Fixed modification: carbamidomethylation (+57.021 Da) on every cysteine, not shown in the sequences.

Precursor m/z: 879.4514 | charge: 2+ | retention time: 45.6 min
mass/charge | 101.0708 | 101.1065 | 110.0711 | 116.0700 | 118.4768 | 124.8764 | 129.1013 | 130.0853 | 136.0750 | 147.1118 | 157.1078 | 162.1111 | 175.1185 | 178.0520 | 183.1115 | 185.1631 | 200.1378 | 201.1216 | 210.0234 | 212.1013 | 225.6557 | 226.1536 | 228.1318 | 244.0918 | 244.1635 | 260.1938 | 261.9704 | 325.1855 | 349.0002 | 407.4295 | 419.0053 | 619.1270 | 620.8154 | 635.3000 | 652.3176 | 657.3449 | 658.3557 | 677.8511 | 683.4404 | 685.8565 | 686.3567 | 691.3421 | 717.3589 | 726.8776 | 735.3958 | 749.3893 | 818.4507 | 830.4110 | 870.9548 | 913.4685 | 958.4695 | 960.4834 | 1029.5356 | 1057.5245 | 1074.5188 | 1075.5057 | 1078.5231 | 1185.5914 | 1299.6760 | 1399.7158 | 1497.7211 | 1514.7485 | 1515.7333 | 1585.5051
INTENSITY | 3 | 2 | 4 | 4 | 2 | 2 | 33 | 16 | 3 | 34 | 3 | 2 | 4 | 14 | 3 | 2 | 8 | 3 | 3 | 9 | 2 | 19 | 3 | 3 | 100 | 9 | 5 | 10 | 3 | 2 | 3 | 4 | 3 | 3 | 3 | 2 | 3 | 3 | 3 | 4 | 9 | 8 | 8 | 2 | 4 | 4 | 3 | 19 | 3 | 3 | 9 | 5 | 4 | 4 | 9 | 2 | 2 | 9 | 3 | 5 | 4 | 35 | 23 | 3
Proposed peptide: RGPFTVGDQVQLTDPK
Assignment confidence: very likely, 90%
Modifications: none
Formula: C77H124N22O25
Theoretical neutral mass: 1756.9108 Da
Precursor error: -12.8 ppm
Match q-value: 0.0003
From protein: tRNA (adenine(58)-N(1))-methyltransferase TrmI (SCO1651, Q9RJ57)
Observed mass: 1756.888 Da
Order not fixed by the main ion series: R1-V6, G7-D8, L12-T13
Assignments:
- Imm-Q, 101.0708
- Imm-K, 101.1065
- y1-H2O, 129.1013
- y1-NH3, 130.0853
- y1, 147.1118
- internal-TV-H2O, 183.1115
- internal-QV-CO, 200.1378
- internal-TV, 201.1216
- y2-H2O, 226.1536
- internal-QV, 228.1318
- internal-DQ, 244.0918
- y2, 244.1635
- b6, 658.3557
- b8, 830.4110
- parent-NH3 2+, 870.9548
- b9, 958.4695
- a10, 1029.5356
- b10, 1057.5245
- b11, 1185.5914
- b13, 1399.7158
- b14-NH3, 1497.7211
- b14, 1514.7485

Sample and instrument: The origin of the sample is Streptomyces coelicolor A3(2). Protease used: trypsin. For these measurements the instrument was Q Exactive and fragmentation was done by HCD.